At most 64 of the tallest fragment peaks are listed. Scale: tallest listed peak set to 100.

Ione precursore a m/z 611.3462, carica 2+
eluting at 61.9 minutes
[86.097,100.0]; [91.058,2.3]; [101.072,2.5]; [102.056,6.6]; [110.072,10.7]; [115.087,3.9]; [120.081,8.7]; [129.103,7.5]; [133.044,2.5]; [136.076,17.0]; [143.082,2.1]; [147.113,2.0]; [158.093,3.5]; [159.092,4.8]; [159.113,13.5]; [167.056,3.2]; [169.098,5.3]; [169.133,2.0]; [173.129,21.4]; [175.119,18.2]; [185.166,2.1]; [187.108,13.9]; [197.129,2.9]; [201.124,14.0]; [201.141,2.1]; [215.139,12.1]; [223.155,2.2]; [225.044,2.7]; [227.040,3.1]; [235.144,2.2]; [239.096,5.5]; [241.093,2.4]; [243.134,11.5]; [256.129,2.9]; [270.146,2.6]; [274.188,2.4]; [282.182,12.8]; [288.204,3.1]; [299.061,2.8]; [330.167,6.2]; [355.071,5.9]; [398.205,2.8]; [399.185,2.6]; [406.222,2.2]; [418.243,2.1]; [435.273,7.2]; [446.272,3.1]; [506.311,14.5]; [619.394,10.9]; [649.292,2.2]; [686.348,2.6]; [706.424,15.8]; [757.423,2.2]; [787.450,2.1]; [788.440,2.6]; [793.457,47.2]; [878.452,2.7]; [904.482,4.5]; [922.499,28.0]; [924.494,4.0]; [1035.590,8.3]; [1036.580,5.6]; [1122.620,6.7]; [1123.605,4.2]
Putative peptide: VSLESSLAFIR
P(correct): 0.99
Modified residues: none
Monoisotopic mass: 1220.6765 Da
Mass error: +1.1 ppm
Backbone bonds with an ion: 10 of 10
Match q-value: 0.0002
Protein's organism: Elysia crispata
Observed mass: 1220.678 Da
Explained peaks: immonium L/I at 86.097; immonium E at 102.056; immonium F at 120.081; y(1)-17 at 158.093; a(2) at 159.113; b(2)-18 at 169.098; internal-SL-28 at 173.129; y(1) at 175.119; b(2) at 187.108; internal-SL at 201.124; internal-LE-28 at 215.139; internal-LE at 243.134; b(3)-18 at 282.182; y(2) at 288.204; internal-SLE at 330.167; y(3)-17 at 418.243; y(3) at 435.273; y(4) at 506.311; y(5) at 619.394; y(6) at 706.424; y(7) at 793.457; y(8)-18 at 904.482; y(8) at 922.499; y(9) at 1035.590; y(10) at 1122.620

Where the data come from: This one is from Elysia crispata. Sample details: material: mucus; time: adult. Digestion of the proteins employed trypsin. Data were collected with HCD fragmentation on Q Exactive.